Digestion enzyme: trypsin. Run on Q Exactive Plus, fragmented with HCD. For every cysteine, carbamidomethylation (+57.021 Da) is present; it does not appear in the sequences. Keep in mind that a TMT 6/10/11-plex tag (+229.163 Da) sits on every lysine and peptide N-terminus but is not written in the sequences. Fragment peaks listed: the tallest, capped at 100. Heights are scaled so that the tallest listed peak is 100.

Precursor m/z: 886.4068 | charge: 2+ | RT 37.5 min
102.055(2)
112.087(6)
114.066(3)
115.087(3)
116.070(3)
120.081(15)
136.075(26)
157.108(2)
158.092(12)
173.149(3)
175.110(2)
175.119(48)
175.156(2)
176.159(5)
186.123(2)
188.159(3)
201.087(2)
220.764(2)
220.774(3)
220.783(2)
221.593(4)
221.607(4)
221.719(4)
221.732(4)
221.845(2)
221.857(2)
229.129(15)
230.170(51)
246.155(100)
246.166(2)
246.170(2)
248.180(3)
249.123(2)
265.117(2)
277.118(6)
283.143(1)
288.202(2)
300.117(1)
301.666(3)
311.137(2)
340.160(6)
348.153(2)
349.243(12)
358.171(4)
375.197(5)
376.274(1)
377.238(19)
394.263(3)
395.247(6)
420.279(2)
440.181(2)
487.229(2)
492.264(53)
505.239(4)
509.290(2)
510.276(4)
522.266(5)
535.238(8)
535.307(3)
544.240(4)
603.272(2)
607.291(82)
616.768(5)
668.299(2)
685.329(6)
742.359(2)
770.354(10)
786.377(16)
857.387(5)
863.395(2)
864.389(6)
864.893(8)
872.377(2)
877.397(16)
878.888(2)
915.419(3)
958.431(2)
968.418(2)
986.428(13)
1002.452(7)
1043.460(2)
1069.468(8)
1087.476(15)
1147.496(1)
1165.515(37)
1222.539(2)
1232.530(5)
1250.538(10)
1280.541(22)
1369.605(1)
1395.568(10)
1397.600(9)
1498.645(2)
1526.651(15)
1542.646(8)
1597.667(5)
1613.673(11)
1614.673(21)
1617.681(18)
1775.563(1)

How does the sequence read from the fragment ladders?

Precursor: m/z 886.4068; charge: 2+; neutral mass: 1770.799 Da.

y series, C-terminal residue first, counted from water plus a proton (19.018):
y1 175.119: +156.101 = R
y2 246.155: +71.036 = A
y3 375.197: +129.042 = E
y4 522.266: +147.069 = F
y5 685.329: +163.063 = Y
y6 786.377: +101.048 = T
y7 915.419: +129.042 = E
y8 1002.452: +87.033 = S
y9 1165.515: +163.063 = Y
y10 1280.541: +115.026 = D
y11 1395.568: +115.027 = D
The gap from the last y ion to the whole peptide (MH+) is 376.24, which corresponds to F with the terminal +229.16

The b ladder begins at 1.007 (a proton) and is read from the N-terminus:
b1 377.238: +376.231 = F with the terminal +229.16
b2 492.264: +115.026 = D
b3 607.291: +115.027 = D
b4 770.354: +163.063 = Y
b5 857.387: +87.033 = S
b6 986.428: +129.041 = E
b7 1087.476: +101.048 = T
b8 1250.538: +163.062 = Y
b9 1397.600: +147.062 = F
b10 1526.651: +129.051 = E
The gap from the last b ion to the whole peptide (MH+, less water) is 227.14, which corresponds to a gap that could be A + R, or L/I + N, or Q + V

Assigned peptide FDDYSETYFEAR, theoretical mass 1770.794 Da.

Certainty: near certain
Assignments: y2 = 246.155, b3 = 607.291, b2 = 492.264, intact tag = 230.170, y1 = 175.119, y9 = 1165.515, immonium Y = 136.075, y10 = 1280.541, b1 = 377.238, y6 = 786.377, precursor-H2O^2 = 877.397, y2-NH3 = 229.129, b10 = 1526.651, immonium F = 120.081, b7 = 1087.476, b6 = 986.428, y1-NH3 = 158.092, a1 = 349.243, y11 = 1395.568, b4 = 770.354, b8 = 1250.538, b9 = 1397.600, b7-H2O = 1069.468, y8 = 1002.452, internal FE = 277.118, y5 = 685.329, immonium R-NH3 = 112.087, b5 = 857.387, b8-H2O = 1232.530, y3 = 375.197, y4 = 522.266, y4-NH3 = 505.239, y3-NH3 = 358.171, y7 = 915.419, a8 = 1222.539, internal YF = 311.137, y1-H2O = 157.108, b6-H2O = 968.418, a6 = 958.431, a4 = 742.359, immonium E = 102.055, y5-NH3 = 668.299, internal YFE = 440.181, internal FE-CO = 249.123, internal TY = 265.117, internal FEA = 348.153, internal EA = 201.087, internal YF-CO = 283.143, y9-H2O = 1147.496, a9 = 1369.605